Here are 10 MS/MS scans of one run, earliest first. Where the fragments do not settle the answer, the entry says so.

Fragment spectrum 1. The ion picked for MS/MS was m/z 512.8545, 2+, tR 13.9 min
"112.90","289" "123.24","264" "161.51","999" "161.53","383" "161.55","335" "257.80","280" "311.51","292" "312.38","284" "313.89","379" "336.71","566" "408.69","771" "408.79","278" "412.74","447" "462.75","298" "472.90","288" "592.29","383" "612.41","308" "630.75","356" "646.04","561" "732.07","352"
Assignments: no ion series assigned
Proposed peptides: no confident match

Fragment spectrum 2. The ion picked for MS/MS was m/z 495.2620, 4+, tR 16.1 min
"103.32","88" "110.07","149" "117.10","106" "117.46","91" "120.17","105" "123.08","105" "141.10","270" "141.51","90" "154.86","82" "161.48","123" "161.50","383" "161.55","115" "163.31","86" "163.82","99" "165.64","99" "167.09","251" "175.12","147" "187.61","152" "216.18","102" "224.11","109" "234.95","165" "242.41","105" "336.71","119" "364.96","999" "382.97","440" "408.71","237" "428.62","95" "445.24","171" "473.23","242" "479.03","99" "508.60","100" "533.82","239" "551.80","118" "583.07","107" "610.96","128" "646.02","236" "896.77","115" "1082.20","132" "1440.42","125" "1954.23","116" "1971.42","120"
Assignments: no ion series assigned
Proposed peptides: no confident match

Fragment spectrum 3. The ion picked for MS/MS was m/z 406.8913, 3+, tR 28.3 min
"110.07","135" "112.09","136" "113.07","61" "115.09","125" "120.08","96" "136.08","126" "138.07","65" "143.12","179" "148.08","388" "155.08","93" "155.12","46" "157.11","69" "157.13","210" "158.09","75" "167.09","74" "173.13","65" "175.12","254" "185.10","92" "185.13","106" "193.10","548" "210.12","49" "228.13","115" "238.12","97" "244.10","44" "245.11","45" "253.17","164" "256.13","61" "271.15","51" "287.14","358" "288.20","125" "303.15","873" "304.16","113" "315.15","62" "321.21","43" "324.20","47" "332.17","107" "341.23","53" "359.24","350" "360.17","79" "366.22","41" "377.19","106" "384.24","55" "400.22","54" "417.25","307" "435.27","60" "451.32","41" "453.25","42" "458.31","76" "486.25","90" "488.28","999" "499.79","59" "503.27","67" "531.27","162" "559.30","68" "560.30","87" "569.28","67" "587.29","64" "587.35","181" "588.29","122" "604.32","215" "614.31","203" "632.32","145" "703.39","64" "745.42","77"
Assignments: no ion series assigned
Proposed peptides: no peptide assigned

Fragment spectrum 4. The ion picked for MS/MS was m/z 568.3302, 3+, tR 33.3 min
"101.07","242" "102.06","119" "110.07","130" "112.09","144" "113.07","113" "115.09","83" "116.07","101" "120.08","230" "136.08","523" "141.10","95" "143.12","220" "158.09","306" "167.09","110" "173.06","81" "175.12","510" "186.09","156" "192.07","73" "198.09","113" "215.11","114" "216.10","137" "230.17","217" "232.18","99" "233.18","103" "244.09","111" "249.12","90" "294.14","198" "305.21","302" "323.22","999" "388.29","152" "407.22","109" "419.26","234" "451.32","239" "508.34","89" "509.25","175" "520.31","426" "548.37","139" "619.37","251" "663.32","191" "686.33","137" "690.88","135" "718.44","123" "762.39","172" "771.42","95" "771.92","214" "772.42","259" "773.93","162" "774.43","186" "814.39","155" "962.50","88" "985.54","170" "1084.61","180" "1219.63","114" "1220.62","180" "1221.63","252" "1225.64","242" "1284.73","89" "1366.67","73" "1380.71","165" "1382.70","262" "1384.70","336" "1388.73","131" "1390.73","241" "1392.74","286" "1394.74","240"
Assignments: no ion series assigned
Proposed peptides: unknown

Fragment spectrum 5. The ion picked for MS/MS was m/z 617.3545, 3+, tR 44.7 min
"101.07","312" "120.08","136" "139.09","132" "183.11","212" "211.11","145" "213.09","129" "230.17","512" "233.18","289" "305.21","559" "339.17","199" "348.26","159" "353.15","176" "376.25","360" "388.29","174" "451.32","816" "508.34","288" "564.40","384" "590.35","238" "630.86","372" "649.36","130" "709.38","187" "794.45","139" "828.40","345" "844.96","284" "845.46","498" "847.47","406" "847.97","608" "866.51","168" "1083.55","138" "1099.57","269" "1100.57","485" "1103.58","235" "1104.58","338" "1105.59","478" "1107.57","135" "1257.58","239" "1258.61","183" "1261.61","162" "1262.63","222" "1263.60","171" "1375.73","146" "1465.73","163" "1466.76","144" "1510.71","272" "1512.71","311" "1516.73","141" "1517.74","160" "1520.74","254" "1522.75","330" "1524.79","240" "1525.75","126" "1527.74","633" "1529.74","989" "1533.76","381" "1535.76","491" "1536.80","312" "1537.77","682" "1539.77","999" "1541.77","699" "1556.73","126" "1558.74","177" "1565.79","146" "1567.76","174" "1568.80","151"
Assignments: no ion series assigned
Proposed peptides: no confident match

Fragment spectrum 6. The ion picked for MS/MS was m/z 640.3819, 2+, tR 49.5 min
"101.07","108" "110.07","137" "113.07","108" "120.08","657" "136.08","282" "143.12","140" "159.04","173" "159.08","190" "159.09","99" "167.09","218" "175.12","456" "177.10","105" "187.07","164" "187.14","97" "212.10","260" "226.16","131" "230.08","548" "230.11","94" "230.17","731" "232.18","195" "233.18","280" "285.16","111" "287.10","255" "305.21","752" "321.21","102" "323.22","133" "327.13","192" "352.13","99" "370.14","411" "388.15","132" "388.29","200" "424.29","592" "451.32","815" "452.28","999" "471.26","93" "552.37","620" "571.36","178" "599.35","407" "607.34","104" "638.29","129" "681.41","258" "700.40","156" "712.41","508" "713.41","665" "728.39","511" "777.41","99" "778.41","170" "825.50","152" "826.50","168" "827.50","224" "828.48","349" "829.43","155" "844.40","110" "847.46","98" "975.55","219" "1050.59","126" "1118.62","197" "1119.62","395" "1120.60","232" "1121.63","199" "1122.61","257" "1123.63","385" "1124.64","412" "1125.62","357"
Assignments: no ion series assigned
Proposed peptides: unidentified

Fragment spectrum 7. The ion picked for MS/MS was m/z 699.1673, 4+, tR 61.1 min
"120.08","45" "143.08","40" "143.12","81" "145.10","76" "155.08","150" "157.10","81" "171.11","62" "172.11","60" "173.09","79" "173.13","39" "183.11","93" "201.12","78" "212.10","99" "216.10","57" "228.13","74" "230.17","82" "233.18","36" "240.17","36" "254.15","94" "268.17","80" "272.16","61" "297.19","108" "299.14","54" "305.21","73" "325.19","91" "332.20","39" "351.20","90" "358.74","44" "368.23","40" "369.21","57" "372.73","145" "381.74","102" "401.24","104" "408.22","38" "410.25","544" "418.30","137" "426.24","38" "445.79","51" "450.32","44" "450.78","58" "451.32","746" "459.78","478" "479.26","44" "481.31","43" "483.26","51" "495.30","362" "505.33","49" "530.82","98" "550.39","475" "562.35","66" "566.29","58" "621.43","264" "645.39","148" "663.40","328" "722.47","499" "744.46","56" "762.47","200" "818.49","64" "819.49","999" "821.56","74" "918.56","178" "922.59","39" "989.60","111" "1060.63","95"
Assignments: no ion series assigned
Proposed peptides: unknown

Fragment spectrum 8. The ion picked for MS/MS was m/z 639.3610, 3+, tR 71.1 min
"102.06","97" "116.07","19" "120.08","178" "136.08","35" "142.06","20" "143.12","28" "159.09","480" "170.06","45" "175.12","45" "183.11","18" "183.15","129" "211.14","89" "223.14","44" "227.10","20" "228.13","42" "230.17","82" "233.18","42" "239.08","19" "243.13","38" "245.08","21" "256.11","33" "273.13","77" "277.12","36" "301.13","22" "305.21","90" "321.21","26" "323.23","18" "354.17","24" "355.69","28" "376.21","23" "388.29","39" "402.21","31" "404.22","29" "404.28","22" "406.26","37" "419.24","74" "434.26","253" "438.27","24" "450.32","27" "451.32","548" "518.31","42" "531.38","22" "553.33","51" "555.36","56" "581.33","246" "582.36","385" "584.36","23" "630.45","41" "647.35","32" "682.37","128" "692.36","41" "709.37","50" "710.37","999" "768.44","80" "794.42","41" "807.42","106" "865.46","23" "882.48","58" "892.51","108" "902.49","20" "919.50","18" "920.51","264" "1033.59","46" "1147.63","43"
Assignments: no ion series assigned
Proposed peptides: no confident match

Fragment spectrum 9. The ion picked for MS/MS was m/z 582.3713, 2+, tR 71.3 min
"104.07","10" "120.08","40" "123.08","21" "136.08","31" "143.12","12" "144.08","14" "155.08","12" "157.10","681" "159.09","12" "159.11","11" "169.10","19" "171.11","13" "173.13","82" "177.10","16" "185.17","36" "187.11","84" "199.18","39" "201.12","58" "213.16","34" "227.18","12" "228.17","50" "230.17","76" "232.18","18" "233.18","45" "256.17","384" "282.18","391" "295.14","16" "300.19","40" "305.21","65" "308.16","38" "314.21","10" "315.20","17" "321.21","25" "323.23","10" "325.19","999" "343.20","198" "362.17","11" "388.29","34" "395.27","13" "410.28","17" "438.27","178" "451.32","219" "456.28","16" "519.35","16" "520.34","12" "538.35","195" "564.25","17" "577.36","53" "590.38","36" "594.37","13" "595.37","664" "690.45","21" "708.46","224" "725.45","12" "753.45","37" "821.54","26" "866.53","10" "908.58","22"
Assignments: no ion series assigned
Proposed peptides: unidentified

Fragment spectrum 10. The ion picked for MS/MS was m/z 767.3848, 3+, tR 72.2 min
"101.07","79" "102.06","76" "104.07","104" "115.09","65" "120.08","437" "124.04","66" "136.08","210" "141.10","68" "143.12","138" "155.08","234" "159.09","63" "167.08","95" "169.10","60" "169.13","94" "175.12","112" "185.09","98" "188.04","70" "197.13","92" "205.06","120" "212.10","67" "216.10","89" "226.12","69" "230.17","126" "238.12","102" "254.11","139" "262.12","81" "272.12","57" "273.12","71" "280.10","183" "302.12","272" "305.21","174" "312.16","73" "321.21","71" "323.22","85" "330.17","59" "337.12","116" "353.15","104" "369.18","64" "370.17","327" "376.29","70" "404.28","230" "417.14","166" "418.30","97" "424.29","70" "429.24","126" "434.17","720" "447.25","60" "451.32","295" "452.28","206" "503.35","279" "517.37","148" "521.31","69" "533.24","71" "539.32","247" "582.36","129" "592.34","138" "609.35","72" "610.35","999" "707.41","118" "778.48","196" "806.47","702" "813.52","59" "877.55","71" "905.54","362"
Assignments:
120.08  imm F
141.10  int(AP-CO)
155.08  int(GP)
167.08  int(PS-H2O)
169.10  int(AP)
169.13  int(PV-CO)
185.09  int(PS)
197.13  int(PV)
205.06  int(GM[Oxidation])
212.10  int(GGP)
216.10  y2-CH4SO+
226.12  int(GPA)
254.11  int(PSS-H2O)
262.12  int(FN)
272.12  int(PSS)
273.12  y3-CH4SO+
280.10  y2+
302.12  int(PGM[Oxidation])
305.21  tag ion
337.12  y3+
370.17  y4-CH4SO+
417.14  y4-NH3+
424.29  a1+
434.17  y4+
452.28  b1+
521.31  b2-H2O+
533.24  int(PSSFN)
539.32  b2+
582.36  a3+
592.34  b3-H2O+
610.35  b3+
707.41  b4+
778.48  a5+
806.47  b5+
877.55  a6+
905.54  b6+
Proposed peptides: {"[TMTpro]-FSAPVVPSSFNFGGPAPGM[Oxidation]N": "90%"}
Mods: a TMTpro tag on the N-terminus and oxidation on M19 | Backbone bonds with an ion: 9 of 19 | Protein's organism: Homo sapiens

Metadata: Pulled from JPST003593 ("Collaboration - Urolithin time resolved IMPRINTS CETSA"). The material is from Homo sapiens. Sample conditions: strain: HEK293; material: cells; fraction: 18. The protease here was trypsin. MS2 spectra: HCD, acquired on Q Exactive.